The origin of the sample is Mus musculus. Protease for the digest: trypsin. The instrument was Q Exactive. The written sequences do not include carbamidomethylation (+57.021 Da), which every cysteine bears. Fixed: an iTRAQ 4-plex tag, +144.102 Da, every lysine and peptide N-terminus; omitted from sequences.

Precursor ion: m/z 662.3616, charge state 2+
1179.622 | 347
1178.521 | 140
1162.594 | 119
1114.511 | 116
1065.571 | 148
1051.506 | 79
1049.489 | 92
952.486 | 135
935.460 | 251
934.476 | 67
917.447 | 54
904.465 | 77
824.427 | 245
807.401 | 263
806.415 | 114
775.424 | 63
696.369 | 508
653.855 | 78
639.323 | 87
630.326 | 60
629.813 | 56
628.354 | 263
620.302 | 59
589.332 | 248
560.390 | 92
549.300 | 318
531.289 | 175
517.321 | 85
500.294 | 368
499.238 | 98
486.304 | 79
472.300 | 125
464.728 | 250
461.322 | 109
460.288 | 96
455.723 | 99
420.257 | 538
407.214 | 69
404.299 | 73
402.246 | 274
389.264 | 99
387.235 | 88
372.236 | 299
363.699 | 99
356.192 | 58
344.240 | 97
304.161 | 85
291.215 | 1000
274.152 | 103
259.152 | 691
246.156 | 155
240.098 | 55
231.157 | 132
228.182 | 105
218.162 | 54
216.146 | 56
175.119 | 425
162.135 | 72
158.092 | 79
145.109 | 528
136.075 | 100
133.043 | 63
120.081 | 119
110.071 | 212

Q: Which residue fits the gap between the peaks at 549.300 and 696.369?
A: gap=147.069; residue=phenylalanine (F); residue mass=147.068

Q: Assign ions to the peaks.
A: y1 +K = 291.215, y2 +E = 420.257, y3 +E = 549.300, y4 +F = 696.369, y5 +Q = 824.427, y6 +Q = 952.486, y7 +L = 1065.571, b1 +N = 259.152, b2 +L = 372.236, b3 +Q = 500.294, b4 +Q = 628.354, b5 +F = 775.424, b6 +E = 904.465, y2-H2O = 402.246, y3-H2O = 531.289, y5-H2O = 806.415, y5-NH3 = 807.401, y6-H2O = 934.476, y6-NH3 = 935.460, a1 = 231.157, a2 = 344.240, a3 = 472.300, Imm-F = 120.081, whole tag = 145.109

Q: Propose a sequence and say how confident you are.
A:
1. NLQQFEEK [0.99]

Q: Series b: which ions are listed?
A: b1, b2, b3, b4, b5 and b6.

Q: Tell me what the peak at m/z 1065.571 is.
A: Assignment for m/z 1065.571: y7, i.e. the last 7 residues (LQQFEEK), charge 1+.

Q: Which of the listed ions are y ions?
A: y1, y2, y3, y4, y5, y6 and y7.

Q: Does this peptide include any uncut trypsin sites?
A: Missed sites: 0.